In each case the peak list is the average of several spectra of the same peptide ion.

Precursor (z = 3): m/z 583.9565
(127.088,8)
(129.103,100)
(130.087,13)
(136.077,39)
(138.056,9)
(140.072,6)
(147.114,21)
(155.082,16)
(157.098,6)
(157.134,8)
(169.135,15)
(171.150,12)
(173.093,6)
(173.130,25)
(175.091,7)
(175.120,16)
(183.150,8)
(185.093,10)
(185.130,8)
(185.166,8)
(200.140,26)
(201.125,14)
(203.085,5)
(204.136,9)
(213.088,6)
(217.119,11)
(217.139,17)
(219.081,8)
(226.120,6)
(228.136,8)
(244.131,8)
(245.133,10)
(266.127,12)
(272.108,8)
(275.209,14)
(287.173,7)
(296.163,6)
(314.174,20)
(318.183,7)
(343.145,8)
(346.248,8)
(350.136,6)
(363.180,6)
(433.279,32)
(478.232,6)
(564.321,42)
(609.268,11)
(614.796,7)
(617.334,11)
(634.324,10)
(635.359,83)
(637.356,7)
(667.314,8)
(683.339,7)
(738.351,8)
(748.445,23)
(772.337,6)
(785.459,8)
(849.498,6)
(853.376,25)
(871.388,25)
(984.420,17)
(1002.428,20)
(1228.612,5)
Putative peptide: ETYKYADMLAMSAKK
Certainty: firm, 99%
Competing matches: nothing close
Modified residues: none
Calculated monoisotopic mass: 1748.8477 Da
Intensity explained: 63%
Organism: Escherichia coli
Residues whose order the peaks leave open: E1-K4, Y5-D7
Interpreted peaks: 147.114 is y1 | 275.209 is y2 | 346.248 is y3 | 433.279 is y4 | 564.321 is y5 | 635.359 is y6 | 318.183 is y6(2+) | 748.445 is y7 | 1228.612 is y11 | 871.388 is b7 | 1002.428 is b8 | 129.103 is y1-H2O | 130.087 is y1-NH3 | 213.088 is b2-H2O | 667.314 is b5-H2O | 853.376 is b7-H2O | 984.420 is b8-H2O | 157.134 is int(LA-CO) | 175.091 is int(AM-CO) | 185.130 is int(LA) | 200.140 is int(AK) | 203.085 is int(AM) | 217.139 is int(ML-CO) | 219.081 is int(MS) | 245.133 is int(ML) | 287.173 is int(SAK) | 350.136 is int(YAD) | 478.232 is int(KYAD) | 136.077 is imm(Y)

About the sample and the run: This one is from Escherichia coli. How were the ions fragmented? By HCD.